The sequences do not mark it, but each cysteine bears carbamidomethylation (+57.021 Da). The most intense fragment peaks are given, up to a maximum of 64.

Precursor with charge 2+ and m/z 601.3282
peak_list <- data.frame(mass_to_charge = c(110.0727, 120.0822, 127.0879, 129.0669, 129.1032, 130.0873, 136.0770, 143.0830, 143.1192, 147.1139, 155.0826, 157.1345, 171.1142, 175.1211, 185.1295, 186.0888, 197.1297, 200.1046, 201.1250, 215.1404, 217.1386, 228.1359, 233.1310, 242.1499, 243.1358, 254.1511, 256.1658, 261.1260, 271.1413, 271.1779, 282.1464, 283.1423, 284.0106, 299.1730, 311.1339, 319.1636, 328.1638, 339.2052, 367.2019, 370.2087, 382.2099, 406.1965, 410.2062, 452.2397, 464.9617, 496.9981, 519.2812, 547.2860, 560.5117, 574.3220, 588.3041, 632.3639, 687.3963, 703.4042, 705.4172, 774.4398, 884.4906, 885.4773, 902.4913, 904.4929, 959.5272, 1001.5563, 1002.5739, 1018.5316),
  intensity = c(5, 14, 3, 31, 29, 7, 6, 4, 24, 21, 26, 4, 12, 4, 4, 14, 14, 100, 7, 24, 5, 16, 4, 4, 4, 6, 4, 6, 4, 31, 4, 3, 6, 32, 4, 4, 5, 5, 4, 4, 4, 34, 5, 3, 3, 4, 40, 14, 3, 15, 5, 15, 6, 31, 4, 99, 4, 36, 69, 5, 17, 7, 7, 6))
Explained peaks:
- b2, 129.0669
- y1-H2O, 129.1032
- y1-NH3, 130.0873
- int(AA), 143.0830
- int(AV-CO), 143.1192
- y1, 147.1139
- int(AI-CO), 157.1345
- int(AV), 171.1142
- int(AI), 185.1295
- b3, 200.1046
- int(LS), 201.1250
- int(VQ), 228.1359
- int(AAV), 242.1499
- int(AAI), 256.1658
- int(QAA), 271.1413
- a4, 271.1779
- b4, 299.1730
- y3, 319.1636
- int(AAVQ), 370.2087
- y4, 406.1965
- b5-NH3, 410.2062
- y5, 519.2812
- y6, 632.3639
- y7, 703.4042
- y8, 774.4398
- y9-H2O, 884.4906
- y9-NH3, 885.4773
Sequence: GAAVQAAILSGDK selected as M+1, probability 0.90
Modified residues: none; Share of listed intensity explained: 64%; From protein: Heat shock cognate 71 kDa protein (HSPA8, P11142); Order not shown by the fragments: G1-A2, G11-D12

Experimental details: In terms of species, the sample is from Homo sapiens. MS/MS fragmentation: HCD.